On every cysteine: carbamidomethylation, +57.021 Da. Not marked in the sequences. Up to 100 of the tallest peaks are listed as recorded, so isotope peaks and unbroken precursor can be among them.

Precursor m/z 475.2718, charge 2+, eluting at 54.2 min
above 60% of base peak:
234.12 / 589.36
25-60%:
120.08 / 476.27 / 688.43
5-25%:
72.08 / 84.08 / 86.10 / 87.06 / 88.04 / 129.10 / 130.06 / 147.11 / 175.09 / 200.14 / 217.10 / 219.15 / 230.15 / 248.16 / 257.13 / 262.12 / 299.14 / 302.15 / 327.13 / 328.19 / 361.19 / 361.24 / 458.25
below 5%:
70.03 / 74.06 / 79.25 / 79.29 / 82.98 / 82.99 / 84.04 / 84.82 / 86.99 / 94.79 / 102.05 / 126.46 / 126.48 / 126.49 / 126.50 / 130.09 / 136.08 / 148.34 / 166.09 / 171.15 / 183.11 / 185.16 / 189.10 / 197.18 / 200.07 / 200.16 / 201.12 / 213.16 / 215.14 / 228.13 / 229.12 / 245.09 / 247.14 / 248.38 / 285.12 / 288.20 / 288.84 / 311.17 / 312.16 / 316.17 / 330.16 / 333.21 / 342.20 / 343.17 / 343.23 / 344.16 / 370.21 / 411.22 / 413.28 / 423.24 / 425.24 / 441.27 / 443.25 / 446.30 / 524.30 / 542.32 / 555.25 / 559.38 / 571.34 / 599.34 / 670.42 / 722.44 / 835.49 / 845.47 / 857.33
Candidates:
1. NFVIDLTK, probability 99%
Elemental formula: C44H72N10O13
Precursor error: +1.1 ppm
Matched intensity: 72%
Organism: Sordaria macrospora
Precursor neutral mass: 948.529 Da
Stretches of unproven order: I4-D5
Peak annotations: 72.08: imm. V, 74.06: imm. T, 84.08: imm. K-NH3, 86.10: imm. L/I, 87.06: a1+, 88.04: imm. D, 120.08: imm. F, 129.10: y1-H2O+, 130.09: y1-NH3+, 147.11: y1+, 185.16: VI-CO internal, 201.12: ID-CO internal, 213.16: VI internal, 215.14: LT internal, 219.15: FV-CO internal, 229.12: ID internal, 230.15: y2-H2O+, 234.12: a2+, 245.09: b2-NH3+, 247.14: FV internal, 248.16: y2+, 262.12: b2+, 312.16: DLT-H2O internal, 328.19: VID internal, 330.16: DLT internal, 342.20: IDL internal, 343.17: b3-H2O+, 344.16: b3-NH3+, 361.19: b3+, 361.24: y3+, 441.27: VIDL internal, 443.25: IDLT internal, 571.34: y5-H2O+, 589.36: y5+, 670.42: y6-H2O+, 688.43: y6+, 835.49: y7+

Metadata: The sample comes from Sordaria macrospora. Conditions of this sample: strain: R19027 (wild type); genotype: wild type; genome: PRJNA391581; material: mycelium; time: 7 days; medium: BMM liquid medium; method: trypsin digestion, pH 8. The sample was digested using trypsin.